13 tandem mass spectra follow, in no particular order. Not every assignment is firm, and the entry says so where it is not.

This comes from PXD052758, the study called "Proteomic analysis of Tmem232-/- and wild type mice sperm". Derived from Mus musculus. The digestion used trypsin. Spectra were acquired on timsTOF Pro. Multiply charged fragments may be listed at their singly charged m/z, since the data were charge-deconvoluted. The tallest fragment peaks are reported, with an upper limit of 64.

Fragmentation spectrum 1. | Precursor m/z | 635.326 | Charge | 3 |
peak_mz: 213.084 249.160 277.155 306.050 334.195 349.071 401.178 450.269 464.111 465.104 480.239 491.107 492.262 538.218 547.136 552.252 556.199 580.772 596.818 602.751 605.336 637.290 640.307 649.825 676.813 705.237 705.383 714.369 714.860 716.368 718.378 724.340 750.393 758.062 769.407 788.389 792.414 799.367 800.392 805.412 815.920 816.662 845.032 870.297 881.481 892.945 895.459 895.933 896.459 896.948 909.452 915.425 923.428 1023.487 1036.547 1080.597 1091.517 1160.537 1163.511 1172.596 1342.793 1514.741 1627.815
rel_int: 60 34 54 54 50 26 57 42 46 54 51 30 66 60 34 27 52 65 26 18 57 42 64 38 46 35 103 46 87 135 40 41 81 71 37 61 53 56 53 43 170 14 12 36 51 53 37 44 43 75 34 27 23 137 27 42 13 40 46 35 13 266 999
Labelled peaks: 249.160 (a_2), 277.155 (b_2), 580.772 (y_10++), 714.369 (y_13++), 716.368 (y_6), 805.412 (y_15-H2O++), 881.481 (b_8), 895.933 (y_16++), 1023.487 (y_9), 1160.537 (y_10), 1514.741 (y_14), 1627.815 (y_15)
Shortlist:
1. LYLSGPLHGSYPAQSWK, high, 90%
Bonds covered: 7 of 16; Precursor neutral mass: 1902.956 Da

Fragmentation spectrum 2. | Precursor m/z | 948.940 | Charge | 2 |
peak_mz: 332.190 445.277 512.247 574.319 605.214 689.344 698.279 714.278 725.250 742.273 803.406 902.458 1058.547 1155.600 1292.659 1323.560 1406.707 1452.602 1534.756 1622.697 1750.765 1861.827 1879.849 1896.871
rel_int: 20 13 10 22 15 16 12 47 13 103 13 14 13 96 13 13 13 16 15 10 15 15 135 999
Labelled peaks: 332.190 (y_3), 445.277 (y_4), 574.319 (y_5), 605.214 (b_5), 689.344 (y_6), 714.278 (a_6), 725.250 (b_6-NH3), 742.273 (b_6), 803.406 (y_15++), 902.458 (y_8), 1058.547 (y_10), 1155.600 (y_11), 1292.659 (y_12), 1323.560 (b_12), 1406.707 (y_13), 1452.602 (b_13), 1534.756 (y_14), 1622.697 (b_15), 1750.765 (b_16), 1896.871 (precursor)
Shortlist:
1. C(cam)MAQNHPGVNVDELGQK, very high, 99%
Bonds covered: 13 of 16; Precursor neutral mass: 1895.865 Da

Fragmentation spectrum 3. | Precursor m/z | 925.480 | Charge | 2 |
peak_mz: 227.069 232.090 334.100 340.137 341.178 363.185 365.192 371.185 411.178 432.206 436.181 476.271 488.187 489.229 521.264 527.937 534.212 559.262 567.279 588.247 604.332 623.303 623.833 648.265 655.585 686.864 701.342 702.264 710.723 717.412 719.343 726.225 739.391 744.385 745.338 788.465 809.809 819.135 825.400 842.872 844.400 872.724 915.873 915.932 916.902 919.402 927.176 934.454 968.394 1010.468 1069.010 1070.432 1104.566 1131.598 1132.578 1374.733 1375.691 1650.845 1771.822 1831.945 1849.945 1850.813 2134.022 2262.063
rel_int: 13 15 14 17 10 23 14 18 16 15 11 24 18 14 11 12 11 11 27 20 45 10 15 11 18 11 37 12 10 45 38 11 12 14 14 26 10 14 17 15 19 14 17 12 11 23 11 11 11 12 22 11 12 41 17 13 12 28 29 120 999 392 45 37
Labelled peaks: 363.185 (y_3), 371.185 (b_4-H2O), 476.271 (y_4), 604.332 (y_5), 701.342 (b_8-H2O), 717.412 (y_6), 719.343 (b_8), 788.465 (y_7), 934.454 (b_10), 1131.598 (y_10), 1374.733 (y_13), 1849.945 (precursor)
Shortlist:
1. ISSTSGSVSQQALQLESK, high, 90%
Bonds covered: 8 of 17; Precursor neutral mass: 1848.945 Da

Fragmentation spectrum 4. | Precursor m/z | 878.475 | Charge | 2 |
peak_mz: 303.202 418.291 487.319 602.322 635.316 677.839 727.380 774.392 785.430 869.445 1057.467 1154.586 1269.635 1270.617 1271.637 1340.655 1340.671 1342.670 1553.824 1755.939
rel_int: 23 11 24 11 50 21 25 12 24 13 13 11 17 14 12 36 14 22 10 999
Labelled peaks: 303.202 (y_3), 487.319 (y_5), 635.316 (b_12++), 727.380 (b_14++), 785.430 (b_7), 1154.586 (b_11), 1269.635 (b_12), 1340.655 (b_13), 1755.939 (precursor)
Shortlist:
1. VLMEGVRPSNADALVGK, high, 90%
Bonds covered: 5 of 16; Precursor neutral mass: 1754.935 Da

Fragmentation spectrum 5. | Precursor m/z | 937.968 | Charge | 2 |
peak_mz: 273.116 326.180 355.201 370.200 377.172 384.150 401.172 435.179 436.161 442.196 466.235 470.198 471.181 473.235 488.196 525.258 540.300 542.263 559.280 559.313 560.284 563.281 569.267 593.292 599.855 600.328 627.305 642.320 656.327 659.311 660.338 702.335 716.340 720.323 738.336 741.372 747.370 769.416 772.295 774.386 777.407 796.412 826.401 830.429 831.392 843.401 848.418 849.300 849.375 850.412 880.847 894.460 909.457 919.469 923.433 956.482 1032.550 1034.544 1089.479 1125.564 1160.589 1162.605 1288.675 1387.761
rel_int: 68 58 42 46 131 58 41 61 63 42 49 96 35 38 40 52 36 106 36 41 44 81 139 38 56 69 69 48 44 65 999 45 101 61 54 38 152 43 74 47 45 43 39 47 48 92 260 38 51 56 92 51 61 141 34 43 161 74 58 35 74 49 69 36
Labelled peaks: 273.116 (b_3), 466.235 (y_4), 470.198 (b_5-H2O), 471.181 (b_5-NH3), 563.281 (y_5), 569.267 (b_6-H2O), 642.320 (y_6-H2O), 660.338 (y_6), 747.370 (y_7), 830.429 (y_16++), 831.392 (y_8-NH3), 843.401 (b_8), 848.418 (y_8), 894.460 (y_17++), 919.469 (y_9), 956.482 (b_9), 1032.550 (y_10), 1160.589 (y_11), 1288.675 (y_12)
Shortlist:
1. SQGSQVQQLATSPPTSMK, very high, 98%
Bonds covered: 12 of 17; Precursor neutral mass: 1873.921 Da

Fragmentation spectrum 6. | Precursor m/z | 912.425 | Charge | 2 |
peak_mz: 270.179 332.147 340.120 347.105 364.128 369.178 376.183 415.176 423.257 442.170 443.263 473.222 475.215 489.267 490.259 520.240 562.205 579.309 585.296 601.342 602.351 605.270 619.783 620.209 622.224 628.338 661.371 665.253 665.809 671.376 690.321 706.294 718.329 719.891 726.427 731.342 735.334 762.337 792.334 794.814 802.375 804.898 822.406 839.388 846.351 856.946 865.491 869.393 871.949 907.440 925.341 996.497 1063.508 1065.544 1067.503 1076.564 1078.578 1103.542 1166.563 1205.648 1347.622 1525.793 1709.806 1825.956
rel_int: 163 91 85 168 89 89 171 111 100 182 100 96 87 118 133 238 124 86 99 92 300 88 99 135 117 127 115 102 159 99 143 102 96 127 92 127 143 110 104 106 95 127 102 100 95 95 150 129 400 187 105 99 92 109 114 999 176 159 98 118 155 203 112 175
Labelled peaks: 347.105 (b_3), 376.183 (y_3), 442.170 (b_4-H2O), 475.215 (PDYV internal), 489.267 (y_4), 490.259 (y_8++), 602.351 (y_5), 620.209 (b_5), 839.388 (y_14-NH3++), 1076.564 (y_9), 1347.622 (y_11-NH3)
Shortlist:
1. EGC(cam)IC(cam)QPDYVLLNDK, very high, 99%
Bonds covered: 7 of 14; Precursor neutral mass: 1822.835 Da

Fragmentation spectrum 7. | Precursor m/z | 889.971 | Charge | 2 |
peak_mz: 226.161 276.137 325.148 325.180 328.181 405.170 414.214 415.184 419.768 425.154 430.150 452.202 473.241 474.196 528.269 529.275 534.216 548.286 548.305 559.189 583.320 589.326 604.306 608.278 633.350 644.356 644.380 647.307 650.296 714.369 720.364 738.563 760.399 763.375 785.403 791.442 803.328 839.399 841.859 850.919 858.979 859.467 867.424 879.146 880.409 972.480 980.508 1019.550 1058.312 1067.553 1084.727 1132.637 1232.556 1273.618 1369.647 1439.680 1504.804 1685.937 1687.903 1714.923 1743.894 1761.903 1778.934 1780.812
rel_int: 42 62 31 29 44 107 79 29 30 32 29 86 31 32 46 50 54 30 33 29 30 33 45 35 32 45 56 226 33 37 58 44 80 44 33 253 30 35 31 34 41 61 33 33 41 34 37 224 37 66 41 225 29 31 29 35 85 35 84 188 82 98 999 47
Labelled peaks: 276.137 (b_2), 528.269 (y_4-NH3), 534.216 (b_4), 644.380 (y_5), 647.307 (b_5), 760.399 (b_6), 791.442 (y_6), 1019.550 (y_8), 1132.637 (y_9), 1778.934 (precursor)
Shortlist:
1. M(ox)KEEIIEVFVQELR, high, 90%
Bonds covered: 6 of 13; Precursor neutral mass: 1777.927 Da

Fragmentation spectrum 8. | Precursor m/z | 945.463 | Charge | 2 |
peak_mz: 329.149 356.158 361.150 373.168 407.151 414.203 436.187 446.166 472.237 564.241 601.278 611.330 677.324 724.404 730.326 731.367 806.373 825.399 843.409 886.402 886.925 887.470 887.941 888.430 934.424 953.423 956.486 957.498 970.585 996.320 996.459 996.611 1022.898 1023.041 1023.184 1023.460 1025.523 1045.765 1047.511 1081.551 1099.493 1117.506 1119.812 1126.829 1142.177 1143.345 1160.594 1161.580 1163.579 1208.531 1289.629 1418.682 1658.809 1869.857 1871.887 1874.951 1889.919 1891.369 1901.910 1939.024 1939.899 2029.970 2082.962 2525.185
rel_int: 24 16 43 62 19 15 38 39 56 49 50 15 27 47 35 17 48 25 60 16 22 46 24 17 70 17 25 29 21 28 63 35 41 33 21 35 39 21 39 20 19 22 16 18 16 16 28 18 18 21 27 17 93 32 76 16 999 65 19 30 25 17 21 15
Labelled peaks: 373.168 (b_3), 436.187 (y_3), 472.237 (b_4), 564.241 (y_4), 601.278 (b_5), 677.324 (y_5), 730.326 (b_6), 806.373 (y_6), 825.399 (b_7-H2O), 843.409 (b_7), 887.941 (y_14++), 934.424 (y_7), 956.486 (b_8), 1047.511 (y_8), 1160.594 (y_9), 1289.629 (y_10), 1418.682 (y_11)
Shortlist:
1. DKEVEELLQEIQC(cam)EK, very high, 99%
Bonds covered: 11 of 14; Precursor neutral mass: 1888.911 Da

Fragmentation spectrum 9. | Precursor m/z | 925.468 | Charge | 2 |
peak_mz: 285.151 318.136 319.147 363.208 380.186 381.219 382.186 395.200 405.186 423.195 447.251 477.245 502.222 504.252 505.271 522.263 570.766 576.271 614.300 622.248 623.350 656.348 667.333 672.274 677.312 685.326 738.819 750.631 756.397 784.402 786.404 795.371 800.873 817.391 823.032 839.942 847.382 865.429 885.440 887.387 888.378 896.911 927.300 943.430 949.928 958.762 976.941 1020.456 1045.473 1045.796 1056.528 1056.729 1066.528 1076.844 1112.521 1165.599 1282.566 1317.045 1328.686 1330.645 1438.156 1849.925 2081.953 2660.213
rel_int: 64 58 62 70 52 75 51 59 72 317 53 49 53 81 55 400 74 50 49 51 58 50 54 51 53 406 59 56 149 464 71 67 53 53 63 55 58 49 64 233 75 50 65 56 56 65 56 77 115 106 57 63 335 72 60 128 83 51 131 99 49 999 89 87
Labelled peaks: 381.219 (y_3), 395.200 (a_4), 405.186 (b_4-H2O), 423.195 (b_4), 477.245 (LEPH internal), 504.252 (b_5-H2O), 522.263 (b_5), 614.300 (b_11++), 623.350 (y_5), 685.326 (b_6), 756.397 (a_7), 784.402 (b_7), 865.429 (y_7-NH3), 1066.528 (y_9), 1165.599 (y_10), 1328.686 (y_11), 1849.925 (precursor)
Shortlist:
1. GDHLVYVPSQMLEPHK, high, 90%
Bonds covered: 6 of 15; Precursor neutral mass: 1848.921 Da

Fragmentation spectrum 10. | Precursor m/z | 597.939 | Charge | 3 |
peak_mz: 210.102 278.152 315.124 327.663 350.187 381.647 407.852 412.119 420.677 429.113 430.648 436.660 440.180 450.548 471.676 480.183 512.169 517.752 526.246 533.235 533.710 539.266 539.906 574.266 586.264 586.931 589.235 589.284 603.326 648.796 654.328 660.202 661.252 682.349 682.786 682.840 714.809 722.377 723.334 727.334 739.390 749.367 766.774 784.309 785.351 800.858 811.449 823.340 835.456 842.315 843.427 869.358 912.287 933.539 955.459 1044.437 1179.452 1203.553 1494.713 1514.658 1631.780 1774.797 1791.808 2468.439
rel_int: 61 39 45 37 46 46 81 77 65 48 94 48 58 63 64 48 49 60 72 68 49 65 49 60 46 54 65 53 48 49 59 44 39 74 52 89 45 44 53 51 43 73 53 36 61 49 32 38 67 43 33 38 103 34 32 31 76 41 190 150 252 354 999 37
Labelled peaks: 278.152 (y_2), 430.648 (b_6++), 471.676 (b_7-NH3++), 480.183 (b_7++), 574.266 (y_5-H2O), 648.796 (b_10-H2O++), 682.349 (y_11++), 1494.713 (y_12), 1514.658 (b_12), 1631.780 (y_13), 1791.808 (precursor)
Shortlist:
1. C(cam)HMC(cam)RDVLKNEAMK, high, 90%
Bonds covered: 6 of 13; Precursor neutral mass: 1790.795 Da

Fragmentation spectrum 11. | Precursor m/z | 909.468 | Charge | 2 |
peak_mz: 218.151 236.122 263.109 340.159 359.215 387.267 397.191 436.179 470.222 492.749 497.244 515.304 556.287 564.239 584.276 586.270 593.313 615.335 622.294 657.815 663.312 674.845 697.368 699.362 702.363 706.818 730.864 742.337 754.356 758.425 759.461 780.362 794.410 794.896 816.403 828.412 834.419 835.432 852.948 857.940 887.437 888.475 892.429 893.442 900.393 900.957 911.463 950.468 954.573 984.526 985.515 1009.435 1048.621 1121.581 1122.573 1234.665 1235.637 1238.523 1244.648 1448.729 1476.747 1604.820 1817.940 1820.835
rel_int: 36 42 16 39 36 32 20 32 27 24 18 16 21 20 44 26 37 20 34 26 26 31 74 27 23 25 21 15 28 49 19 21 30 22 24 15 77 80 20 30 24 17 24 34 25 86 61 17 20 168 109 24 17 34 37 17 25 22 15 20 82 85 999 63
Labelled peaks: 387.267 (y_3), 492.749 (y_8++), 556.287 (a_5), 584.276 (b_5), 674.845 (y_11++), 697.368 (b_6), 758.425 (y_6), 794.410 (y_13-NH3++), 816.403 (b_7-H2O), 834.419 (b_7), 900.957 (precursor-NH3++), 984.526 (y_8), 1121.581 (y_9), 1234.665 (y_10), 1476.747 (y_12), 1604.820 (y_13)
Shortlist:
1. NVQQNIHPENQELVR, very high, 99%
Bonds covered: 8 of 14; Precursor neutral mass: 1816.921 Da

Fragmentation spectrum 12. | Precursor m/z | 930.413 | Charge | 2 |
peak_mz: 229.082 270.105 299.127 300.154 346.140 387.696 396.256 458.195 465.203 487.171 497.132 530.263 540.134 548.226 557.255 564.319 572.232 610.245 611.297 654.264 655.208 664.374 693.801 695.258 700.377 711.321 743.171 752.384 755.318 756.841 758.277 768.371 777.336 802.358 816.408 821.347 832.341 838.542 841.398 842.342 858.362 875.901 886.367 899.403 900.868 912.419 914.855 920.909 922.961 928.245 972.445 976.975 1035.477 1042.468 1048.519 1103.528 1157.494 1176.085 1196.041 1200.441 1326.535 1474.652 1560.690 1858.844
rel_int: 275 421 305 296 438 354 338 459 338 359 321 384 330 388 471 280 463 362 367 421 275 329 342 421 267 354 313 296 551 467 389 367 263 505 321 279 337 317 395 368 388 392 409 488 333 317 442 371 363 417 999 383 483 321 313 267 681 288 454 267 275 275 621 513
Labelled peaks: 300.154 (b_3), 557.255 (b_6-H2O), 564.319 (y_4), 693.801 (y_11++), 1042.468 (y_8), 1157.494 (y_9)
Shortlist:
1. GEISSTQDAM(ox)MEEIFR, low, 55%
2. GEISSTQDAMM(ox)EEIFR, very low, 35%
Positional isomers that this scan does not fully resolve.
Precursor neutral mass: 1858.811 Da

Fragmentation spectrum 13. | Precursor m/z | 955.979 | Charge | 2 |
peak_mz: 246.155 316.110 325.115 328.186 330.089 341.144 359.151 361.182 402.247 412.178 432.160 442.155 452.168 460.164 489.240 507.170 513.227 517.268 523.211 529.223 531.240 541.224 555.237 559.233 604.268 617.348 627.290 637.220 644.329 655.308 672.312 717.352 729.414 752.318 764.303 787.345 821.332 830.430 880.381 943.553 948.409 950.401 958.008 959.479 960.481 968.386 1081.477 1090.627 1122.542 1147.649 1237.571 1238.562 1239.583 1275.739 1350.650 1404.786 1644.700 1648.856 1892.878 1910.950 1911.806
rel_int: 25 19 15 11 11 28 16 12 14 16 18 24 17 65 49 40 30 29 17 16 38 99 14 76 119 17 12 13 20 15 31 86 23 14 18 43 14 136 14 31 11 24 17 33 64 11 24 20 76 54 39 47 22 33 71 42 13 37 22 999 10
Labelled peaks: 402.247 (y_3), 507.170 (b_4), 517.268 (y_4), 729.414 (y_6), 764.303 (b_6), 821.332 (b_7), 943.553 (y_8), 950.401 (b_8-H2O), 968.386 (b_8), 1081.477 (b_9), 1090.627 (y_9), 1147.649 (y_10), 1275.739 (y_11), 1404.786 (y_12), 1648.856 (y_14), 1910.950 (precursor)
Shortlist:
1. FDEDEKGFITIVDVQR, high, 90%
Bonds covered: 10 of 15; Precursor neutral mass: 1909.943 Da